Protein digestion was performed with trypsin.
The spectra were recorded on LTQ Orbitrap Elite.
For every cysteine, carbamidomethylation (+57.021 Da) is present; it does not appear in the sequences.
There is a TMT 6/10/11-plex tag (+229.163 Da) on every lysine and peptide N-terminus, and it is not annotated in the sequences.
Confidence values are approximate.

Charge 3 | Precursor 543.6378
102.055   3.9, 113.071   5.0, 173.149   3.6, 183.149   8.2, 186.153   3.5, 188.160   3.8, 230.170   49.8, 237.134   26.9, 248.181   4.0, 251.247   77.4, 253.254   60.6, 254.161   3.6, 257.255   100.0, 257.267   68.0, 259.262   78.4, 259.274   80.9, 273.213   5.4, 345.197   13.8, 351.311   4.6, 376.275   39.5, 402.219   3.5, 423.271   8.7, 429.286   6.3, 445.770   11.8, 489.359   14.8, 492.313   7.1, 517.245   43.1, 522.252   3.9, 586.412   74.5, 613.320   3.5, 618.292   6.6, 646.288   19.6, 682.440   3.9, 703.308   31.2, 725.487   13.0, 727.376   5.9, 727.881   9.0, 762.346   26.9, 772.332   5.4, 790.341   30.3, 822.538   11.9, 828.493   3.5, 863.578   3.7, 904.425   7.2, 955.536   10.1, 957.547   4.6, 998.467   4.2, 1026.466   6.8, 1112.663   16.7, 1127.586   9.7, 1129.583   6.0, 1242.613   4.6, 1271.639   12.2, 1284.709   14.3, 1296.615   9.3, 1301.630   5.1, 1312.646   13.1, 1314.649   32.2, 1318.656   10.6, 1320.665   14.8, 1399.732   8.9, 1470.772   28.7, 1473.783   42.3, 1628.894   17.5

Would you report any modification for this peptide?
Modifications to report: none.

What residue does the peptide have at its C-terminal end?
Lysine, written K.

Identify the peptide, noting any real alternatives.
DGDEGSPRPIK
ID confidence: 99%

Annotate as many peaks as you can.
102.055 imm E
230.170 whole tag
345.197 b1
376.275 y1
402.219 b2
489.359 y2
492.313 y7²⁺
517.245 b3
522.252 b8²⁺
586.412 y3
618.292 a4
646.288 b4
703.308 b5
725.487 y4-NH3
762.346 a6
772.332 b6-H2O
790.341 b6
822.538 y5-NH3
1026.466 b8-NH3
1112.663 y8
1284.709 y10
1628.894 prec

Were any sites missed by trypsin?
No site was missed.

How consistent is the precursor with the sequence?
Using the theoretical m/z of 543.6385, one obtains an error of -1.2 ppm.

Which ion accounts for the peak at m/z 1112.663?
Ion y8 is the peak at m/z 1112.663: the last 8 residues (EGSPRPIK), charge 1+.